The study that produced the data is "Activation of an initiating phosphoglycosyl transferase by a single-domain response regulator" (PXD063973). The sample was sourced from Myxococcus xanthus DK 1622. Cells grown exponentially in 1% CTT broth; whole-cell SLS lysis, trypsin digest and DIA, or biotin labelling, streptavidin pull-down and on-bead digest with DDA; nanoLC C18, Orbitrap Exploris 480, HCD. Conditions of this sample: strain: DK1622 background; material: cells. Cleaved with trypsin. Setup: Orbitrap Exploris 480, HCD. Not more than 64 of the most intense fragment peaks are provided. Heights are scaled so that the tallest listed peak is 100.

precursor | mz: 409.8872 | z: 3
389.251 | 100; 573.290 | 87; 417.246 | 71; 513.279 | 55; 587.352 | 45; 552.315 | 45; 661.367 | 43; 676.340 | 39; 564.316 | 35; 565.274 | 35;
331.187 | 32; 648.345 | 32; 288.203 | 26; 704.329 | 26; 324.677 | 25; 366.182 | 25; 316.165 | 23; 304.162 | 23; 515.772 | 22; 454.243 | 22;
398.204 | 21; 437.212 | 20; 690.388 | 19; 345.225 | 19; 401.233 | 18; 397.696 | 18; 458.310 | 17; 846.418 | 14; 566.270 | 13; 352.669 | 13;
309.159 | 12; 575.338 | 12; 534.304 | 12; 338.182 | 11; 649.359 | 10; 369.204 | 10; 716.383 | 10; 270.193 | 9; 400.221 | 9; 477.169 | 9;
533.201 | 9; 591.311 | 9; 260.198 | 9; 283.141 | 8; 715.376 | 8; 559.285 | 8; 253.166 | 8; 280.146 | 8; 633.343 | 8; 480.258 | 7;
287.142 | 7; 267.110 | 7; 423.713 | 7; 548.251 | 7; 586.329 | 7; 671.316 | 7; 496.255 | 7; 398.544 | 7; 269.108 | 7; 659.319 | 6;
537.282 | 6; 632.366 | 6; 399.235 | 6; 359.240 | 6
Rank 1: LRENYYTIR
Match confidence: 50%
Lower-ranked matches: LRENYYTLR 50%
Leucine and isoleucine cannot be told apart here.
Precursor neutral mass: 1226.640 Da
Peak labels (top candidate): 253.166 (b2-NH3), 270.193 (b2), 288.203 (y2), 389.251 (y3), 399.235 (b3), 496.255 (b4-NH3), 513.279 (b4), 534.304 (y4-H2O), 552.315 (y4), 648.345 (a5), 659.319 (b5-NH3), 676.340 (b5), 715.376 (y5)